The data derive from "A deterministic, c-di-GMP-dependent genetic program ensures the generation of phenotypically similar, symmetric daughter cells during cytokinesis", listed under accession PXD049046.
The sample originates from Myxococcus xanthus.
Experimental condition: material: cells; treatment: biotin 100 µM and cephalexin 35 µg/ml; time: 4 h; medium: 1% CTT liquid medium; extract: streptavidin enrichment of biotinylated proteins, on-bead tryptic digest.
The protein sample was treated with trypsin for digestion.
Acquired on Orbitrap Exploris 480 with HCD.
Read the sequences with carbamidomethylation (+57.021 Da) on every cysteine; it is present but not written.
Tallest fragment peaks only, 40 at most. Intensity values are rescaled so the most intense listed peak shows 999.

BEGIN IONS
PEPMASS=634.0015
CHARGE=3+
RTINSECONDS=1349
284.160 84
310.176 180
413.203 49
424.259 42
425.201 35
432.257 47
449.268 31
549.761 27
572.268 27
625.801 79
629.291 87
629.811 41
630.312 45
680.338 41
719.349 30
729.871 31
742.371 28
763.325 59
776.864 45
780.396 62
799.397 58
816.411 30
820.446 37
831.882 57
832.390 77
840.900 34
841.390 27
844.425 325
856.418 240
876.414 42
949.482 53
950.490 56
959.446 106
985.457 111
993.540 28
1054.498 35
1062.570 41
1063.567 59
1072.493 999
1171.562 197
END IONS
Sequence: VIGATVTPMAVDVADRER - 90%
PTMs: none
Formula: C80H138N24O27S
Theoretical neutral mass: 1898.9884 Da
Mass error: -3.0 ppm
Backbone bonds with an ion: 5 of 17
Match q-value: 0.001
Protein: Polyketide synthase type I (MXAN_4529, Q1D3S6)
Protein's organism: Myxococcus xanthus
Measured neutral mass: 1898.983 Da
Order taken from the database: V1-I2, G3-A4, P8-R18
What each peak is:
b5-H2O 424.259
y11++ 629.811
y11++ isotope 630.312
y12++ 680.338
y13++ 729.871
y14++ 780.396
y16++ 844.425